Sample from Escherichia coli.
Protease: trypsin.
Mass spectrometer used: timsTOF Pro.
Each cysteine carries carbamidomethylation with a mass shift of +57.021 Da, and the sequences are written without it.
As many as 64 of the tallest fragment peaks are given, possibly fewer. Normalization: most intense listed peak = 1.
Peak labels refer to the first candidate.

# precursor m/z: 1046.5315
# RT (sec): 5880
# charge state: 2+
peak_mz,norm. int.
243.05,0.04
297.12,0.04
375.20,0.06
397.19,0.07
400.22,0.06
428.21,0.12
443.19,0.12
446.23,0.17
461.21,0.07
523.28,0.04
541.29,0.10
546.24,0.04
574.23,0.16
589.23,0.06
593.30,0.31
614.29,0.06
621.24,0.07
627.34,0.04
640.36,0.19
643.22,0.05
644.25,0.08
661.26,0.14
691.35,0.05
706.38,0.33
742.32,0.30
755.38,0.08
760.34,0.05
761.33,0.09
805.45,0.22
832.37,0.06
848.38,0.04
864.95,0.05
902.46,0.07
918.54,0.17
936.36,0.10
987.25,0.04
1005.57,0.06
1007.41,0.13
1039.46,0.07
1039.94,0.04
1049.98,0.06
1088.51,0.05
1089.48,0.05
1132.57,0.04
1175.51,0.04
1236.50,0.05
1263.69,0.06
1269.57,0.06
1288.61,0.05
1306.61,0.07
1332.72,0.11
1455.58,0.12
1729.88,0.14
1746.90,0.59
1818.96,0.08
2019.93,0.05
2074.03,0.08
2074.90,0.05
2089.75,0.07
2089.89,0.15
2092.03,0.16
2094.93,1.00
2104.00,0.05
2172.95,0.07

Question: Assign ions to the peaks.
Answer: [(375.20, "y3 +AER"), (446.23, "y4 +A"), (593.30, "y5 +F"), (706.38, "y6 +L"), (805.45, "y7 +V"), (918.54, "y8 +L"), (1005.57, "y9 +S"), (1332.72, "y12 +AQQ"), (1746.90, "y16"), (443.19, "b4"), (574.23, "b5 +M"), (661.26, "b6 +S"), (760.34, "b7 +V"), (1729.88, "y16-NH3"), (864.95, "y16-H2O++"), (742.32, "b7-H2O"), (1269.57, "b12-H2O"), (546.24, "a5"), (2092.03, "parent")]

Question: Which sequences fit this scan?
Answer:
#1 [-17.0265]-QYAPMSVAQQSLVLFAAER	near certain

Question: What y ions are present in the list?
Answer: y3, y4, y5, y6, y7, y8, y9, y12 and y16.

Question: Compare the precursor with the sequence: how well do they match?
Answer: The calculated m/z equals 1046.5302; accordingly, the error equals +1.2 ppm.

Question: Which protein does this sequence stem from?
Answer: ATP synthase subunit alpha (atpA, P0ABB2), residues 435 to 453.

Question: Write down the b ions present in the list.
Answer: b4, b5, b6 and b7.